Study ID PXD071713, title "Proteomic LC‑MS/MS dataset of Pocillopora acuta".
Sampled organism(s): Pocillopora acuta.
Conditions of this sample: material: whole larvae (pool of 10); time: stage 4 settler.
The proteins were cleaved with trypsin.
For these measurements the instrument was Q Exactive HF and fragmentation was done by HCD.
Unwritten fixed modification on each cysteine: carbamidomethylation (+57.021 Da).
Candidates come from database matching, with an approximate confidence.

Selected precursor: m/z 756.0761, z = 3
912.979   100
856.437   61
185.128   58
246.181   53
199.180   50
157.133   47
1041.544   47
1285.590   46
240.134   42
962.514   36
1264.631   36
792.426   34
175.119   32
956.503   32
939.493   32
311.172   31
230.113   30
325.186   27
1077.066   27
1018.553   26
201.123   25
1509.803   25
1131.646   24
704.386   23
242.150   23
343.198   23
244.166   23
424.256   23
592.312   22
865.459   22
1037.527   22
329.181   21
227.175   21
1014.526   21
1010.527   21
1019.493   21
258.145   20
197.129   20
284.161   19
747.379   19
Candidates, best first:
  IAGTVLSDPELRPQWEVEVK [0.90]
Modified residues: none
Formula: C102H164N26O32
Calculated monoisotopic mass: 2265.2005 Da
Mass error: +2.6 ppm
Backbone bonds with an ion: 9 of 19
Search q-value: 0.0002
Fragment annotation: 912.979 = y15++, 856.437 = y14++, 185.128 = b2, 246.181 = y2, 157.133 = a2, 1041.544 = y18++, 240.134 = internal-GTV-H2O, 962.514 = y16++, 230.113 = internal-AGT, 325.186 = b4-H2O, 1077.066 = y19++, 201.123 = internal-TV, 1509.803 = y12, 242.150 = b3, 343.198 = b4, 424.256 = b5-H2O, 329.181 = internal-AGTV, 1014.526 = y8, 258.145 = internal-GTV